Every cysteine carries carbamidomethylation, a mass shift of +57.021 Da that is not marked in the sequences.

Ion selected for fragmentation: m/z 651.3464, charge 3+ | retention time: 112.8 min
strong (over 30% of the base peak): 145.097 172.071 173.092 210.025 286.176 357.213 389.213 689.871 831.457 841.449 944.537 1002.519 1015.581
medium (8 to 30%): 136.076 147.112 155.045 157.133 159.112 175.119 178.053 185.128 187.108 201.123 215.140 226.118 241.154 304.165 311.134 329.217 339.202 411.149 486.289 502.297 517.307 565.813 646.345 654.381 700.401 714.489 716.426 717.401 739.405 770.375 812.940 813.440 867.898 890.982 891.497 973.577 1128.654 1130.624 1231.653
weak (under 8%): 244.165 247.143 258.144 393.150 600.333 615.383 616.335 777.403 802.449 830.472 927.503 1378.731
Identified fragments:
  147.112 y1
  155.045 b2-NH3
  172.071 b2
  304.165 int(VGF)
  311.134 b4-NH3
  517.307 y4
  565.813 y10(2+)
  616.335 y11(2+)
  646.345 y5
  689.871 y12(2+)
  739.405 y13(2+)
  812.940 y14(2+)
  813.440 y7-NH3
  830.472 y7
  841.449 y15(2+)
  890.982 y16(2+)
  1002.519 y9
  1130.624 y10
  1231.653 y11
  1378.731 y12
Plausible peptides:
1. GNVGFVFTKGDLAEVRDK 99%
Elemental formula: C87H138N24O27
Bond coverage: 12 of 17
Protein's organism: Drosophila melanogaster
Neutral mass: 1951.017 Da
Order taken from the database: G1-N2, G10-D11, L12-A13, V15-D17
Likely also present: TALAIDTIINQK, 2+, precursor 650.88. Ions: b2 173.092, b3 286.176, b4 357.213, y3 389.213, y4 502.297, y5 615.383, y6 716.426, y7 831.457, y8 944.537, y9 1015.581, y10 1128.654

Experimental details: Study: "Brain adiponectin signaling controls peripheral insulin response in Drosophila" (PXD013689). Sample from Drosophila melanogaster. Recorded for this sample: material: whole larvae lysate; extract: anti-Myc immunoprecipitation. The peptides come from proteins digested with trypsin. The peptides were measured on Q Exactive.